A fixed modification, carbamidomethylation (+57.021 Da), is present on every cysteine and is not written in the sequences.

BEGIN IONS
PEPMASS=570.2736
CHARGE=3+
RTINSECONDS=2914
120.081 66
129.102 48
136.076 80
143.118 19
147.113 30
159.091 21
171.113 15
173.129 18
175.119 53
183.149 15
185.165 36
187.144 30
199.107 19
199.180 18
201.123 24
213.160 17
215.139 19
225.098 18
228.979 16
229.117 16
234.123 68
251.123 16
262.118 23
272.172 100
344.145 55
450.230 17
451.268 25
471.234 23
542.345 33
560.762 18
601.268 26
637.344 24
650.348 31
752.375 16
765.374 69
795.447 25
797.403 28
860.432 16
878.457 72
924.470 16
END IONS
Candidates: {"SHVNYLNEDWYLR": "99%"}
Modified residues: none
Molecular formula: C78H109N21O23
Intensity explained: 21%
Bond coverage: 6 of 12
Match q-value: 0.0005
Ion assignments: 136.076 Imm-Y, 159.091 Imm-W, 175.119 y1, 225.098 b2, 451.268 y3, 601.268 b5, 637.344 y4, 752.375 y5

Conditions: Conditions of this sample: organism: Metallosphaera javensis and Candidatus Micrarchaeota ARM-1; material: whole cells; treatment: co-culture with symbiont ARM-1. Enzyme: trypsin. Spectra from Orbitrap Exploris 480, fragmentation method HCD.